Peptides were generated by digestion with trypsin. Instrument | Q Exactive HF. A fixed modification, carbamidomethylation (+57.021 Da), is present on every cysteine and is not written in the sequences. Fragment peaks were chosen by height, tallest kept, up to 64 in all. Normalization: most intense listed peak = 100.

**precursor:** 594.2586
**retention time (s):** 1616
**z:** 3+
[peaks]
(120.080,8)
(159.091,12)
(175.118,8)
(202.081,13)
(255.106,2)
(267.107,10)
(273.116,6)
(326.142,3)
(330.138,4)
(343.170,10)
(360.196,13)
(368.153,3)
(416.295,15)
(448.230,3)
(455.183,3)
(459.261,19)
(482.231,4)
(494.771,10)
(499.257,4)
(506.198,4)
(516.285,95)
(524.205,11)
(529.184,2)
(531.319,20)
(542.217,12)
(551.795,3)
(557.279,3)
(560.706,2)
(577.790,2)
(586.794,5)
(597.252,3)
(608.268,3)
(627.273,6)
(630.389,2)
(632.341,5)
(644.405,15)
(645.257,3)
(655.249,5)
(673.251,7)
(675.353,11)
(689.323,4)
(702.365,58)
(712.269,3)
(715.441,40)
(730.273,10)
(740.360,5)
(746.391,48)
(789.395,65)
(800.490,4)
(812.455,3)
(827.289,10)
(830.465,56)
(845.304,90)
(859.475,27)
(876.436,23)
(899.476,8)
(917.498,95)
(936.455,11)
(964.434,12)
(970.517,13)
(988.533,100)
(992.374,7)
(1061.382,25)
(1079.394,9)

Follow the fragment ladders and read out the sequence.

A precursor at m/z 594.2586 with charge 3+ means a neutral mass of 1779.754 Da.

y series, read from the C-terminus, starting from water plus a proton (19.018):
y1 175.118: +156.100 = R
y3 360.196: +185.078 = a gap consistent with A + N, or G + Q
y4 459.261: +99.065 = V
y5 516.285: +57.024 = G
y6 702.365: +186.080 = W
y7 789.395: +87.030 = S
y8 936.455: +147.060 = F
From the final y ion to the whole peptide (MH+): 844.31 = unidentified residues

The b series goes from the N-terminus, and its starting value is a proton (1.007):
b2 267.107: +266.100 = a gap consistent with E + H
b3 368.153: +101.046 = T
b4 455.183: +87.030 = S
b5 542.217: +87.034 = S
b6 673.251: +131.034 = M
b7 730.273: +57.022 = G
b8 845.304: +115.031 = D
b9 992.374: +147.070 = F
b10 1079.394: +87.020 = S

That gives <gap 266.100>TSSMGDFSWGV<gap 185.078>R; these steps do not settle the rest.

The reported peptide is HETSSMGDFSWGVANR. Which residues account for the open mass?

266.100: HE, 266.102 by calculation
185.078: AN, 185.080 by calculation
Total: 1779.763 Da calculated, 1779.754 Da from the precursor.

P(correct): 99%
Annotation:
F immonium: 120.080
W immonium: 159.091
y1: 175.118
b2: 267.107
y3-NH3: 343.170
y3: 360.196
b3: 368.153
b4: 455.183
y4: 459.261
y5-NH3: 499.257
y5: 516.285
b5-H2O: 524.205
b5: 542.217
a6: 645.257
b6-H2O: 655.249
b6: 673.251
y6: 702.365
b7-H2O: 712.269
b7: 730.273
y7: 789.395
b8-H2O: 827.289
b8: 845.304
y8: 936.455
b9: 992.374
b10-H2O: 1061.382
b10: 1079.394